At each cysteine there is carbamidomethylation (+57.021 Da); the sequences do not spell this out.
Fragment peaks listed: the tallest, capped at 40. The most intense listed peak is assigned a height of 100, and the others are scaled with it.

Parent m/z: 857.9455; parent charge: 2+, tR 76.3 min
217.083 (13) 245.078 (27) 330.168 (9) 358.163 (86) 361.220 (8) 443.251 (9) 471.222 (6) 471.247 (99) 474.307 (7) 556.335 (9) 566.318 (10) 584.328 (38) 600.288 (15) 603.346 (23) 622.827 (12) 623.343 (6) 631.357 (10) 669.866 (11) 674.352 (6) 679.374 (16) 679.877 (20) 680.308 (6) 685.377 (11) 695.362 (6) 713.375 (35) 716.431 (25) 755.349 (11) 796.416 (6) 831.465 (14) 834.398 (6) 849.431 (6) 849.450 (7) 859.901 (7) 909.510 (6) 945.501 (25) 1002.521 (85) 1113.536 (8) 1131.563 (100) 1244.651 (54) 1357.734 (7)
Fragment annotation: y3 = 361.220, y4 = 474.307, y5 = 603.346, y6 = 716.431, y7 = 831.465, y8 = 945.501, y9 = 1002.521, y10 = 1131.563, y11 = 1244.651, y11++ = 622.827, y12 = 1357.734, y12++ = 679.374, b2 = 245.078, b3 = 358.163, b4 = 471.247, b5 = 584.328, b6 = 713.375, b5-H2O = 566.318, b6-H2O = 695.362, a2 = 217.083, a3 = 330.168, a4 = 443.251, a5 = 556.335, a6 = 685.377, p-NH3++ = 849.431, y12++ 13C = 679.877
Proposed sequence: DELILEGNDIELVSR - confident
Elemental formula: C73H123N19O28
Calculated monoisotopic mass: 1713.8785 Da
Error: -1.2 ppm
Intensity explained: 87%
Backbone bonds with an ion: 11 of 14
Measured neutral mass: 1713.876 Da
Residues the ladder does not order: D1-E2, V13-R15

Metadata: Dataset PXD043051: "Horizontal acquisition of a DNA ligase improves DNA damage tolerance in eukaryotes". Sample source (organism): Adineta vaga. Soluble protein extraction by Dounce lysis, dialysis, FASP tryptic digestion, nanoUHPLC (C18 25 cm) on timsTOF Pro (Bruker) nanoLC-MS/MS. Sample conditions: material: whole animal soluble protein extract. Proteolysis: trypsin. Spectra were acquired on timsTOF Pro.